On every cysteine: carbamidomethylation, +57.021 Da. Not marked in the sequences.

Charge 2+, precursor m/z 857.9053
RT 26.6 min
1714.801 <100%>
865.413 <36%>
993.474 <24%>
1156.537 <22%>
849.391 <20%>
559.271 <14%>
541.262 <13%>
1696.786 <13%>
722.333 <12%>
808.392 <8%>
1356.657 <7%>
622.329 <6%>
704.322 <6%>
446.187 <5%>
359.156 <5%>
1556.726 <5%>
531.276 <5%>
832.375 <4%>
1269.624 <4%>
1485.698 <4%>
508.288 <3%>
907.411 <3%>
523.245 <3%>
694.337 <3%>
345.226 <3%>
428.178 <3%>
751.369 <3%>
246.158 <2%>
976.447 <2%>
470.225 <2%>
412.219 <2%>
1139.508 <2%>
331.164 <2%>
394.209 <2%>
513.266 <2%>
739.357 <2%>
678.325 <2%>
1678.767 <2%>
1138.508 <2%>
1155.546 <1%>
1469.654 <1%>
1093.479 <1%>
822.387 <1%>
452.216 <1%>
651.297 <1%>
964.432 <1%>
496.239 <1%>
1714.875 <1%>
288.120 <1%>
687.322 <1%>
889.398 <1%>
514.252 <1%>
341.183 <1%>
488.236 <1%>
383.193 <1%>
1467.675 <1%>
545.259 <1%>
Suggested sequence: ASAESLYQGGENYVAR [high, 99%]
PTMs: none
Calculated monoisotopic mass: 1713.7958 Da
Intensity explained: 89%
Bonds covered: 14 of 15
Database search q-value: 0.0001
Source protein: OAR protein (CCNA_00974, A0A0H3C6X0)
Protein positions: 396-411
Neutral mass: 1713.796 Da
Order not fixed by the main ion series: A15-R16
Explained peaks: 246.158 (y2) | 288.120 (internal SAE) | 331.164 (a4) | 345.226 (y3) | 359.156 (b4) | 428.178 (b5-H2O) | 446.187 (b5) | 488.236 (y9-H2O 2+) | 508.288 (y4) | 531.276 (a6) | 541.262 (b6-H2O) | 559.271 (b6) | 622.329 (y5) | 694.337 (a7) | 704.322 (b7-H2O) | 722.333 (b7) | 751.369 (y6) | 808.392 (y7) | 822.387 (y15 2+) | 832.375 (b8-H2O) | 849.391 (prec-NH3 2+) | 865.413 (y8) | 889.398 (b9-H2O) | 907.411 (b9) | 964.432 (b10) | 976.447 (y9-NH3) | 993.474 (y9) | 1093.479 (b11) | 1139.508 (y10-NH3) | 1156.537 (y10) | 1269.624 (y11) | 1356.657 (y12) | 1467.675 (y13-H2O) | 1469.654 (b14) | 1485.698 (y13) | 1556.726 (y14) | 1714.801 (prec)

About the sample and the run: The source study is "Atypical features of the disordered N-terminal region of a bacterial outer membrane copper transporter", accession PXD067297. The sample derives from Caulobacter vibrioides NA1000. Conditions of this sample: strain: NA1000; medium: PYE. Proteolytic enzyme: trypsin. Tandem mass spectra were obtained on timsTOF Pro.